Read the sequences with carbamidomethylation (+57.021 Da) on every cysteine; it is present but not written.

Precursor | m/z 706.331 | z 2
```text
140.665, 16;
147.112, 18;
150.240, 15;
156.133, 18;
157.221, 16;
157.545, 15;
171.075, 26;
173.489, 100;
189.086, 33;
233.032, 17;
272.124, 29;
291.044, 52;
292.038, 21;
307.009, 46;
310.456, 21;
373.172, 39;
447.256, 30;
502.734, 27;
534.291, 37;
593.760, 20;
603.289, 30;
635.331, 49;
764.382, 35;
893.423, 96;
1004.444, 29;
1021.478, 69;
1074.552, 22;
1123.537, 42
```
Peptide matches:
#1 TSTTQEETSTAQK [very high]
PTMs: none | Elemental formula: C55H94N16O27 | Matched intensity: 57% | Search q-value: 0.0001 | Protein match: Interferon-activable protein 205-A (Ifi205a, Q8CGE8) | Position in protein: 122-134 | Organism: Mus musculus | Measured neutral mass: 1410.647 Da
Matched peaks:
147.112	y1
171.075	b2-H2O
189.086	b2
272.124	b3-H2O
373.172	b4-H2O
447.256	y4
502.734	y9-NH3 2+
534.291	y5
603.289	y11-H2O 2+
635.331	y6
764.382	y7
893.423	y8
1004.444	y9-NH3
1021.478	y9

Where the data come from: The sample derives from Mus musculus. The sample was digested using trypsin. Fragmentation: HCD; instrument: Orbitrap Fusion Lumos.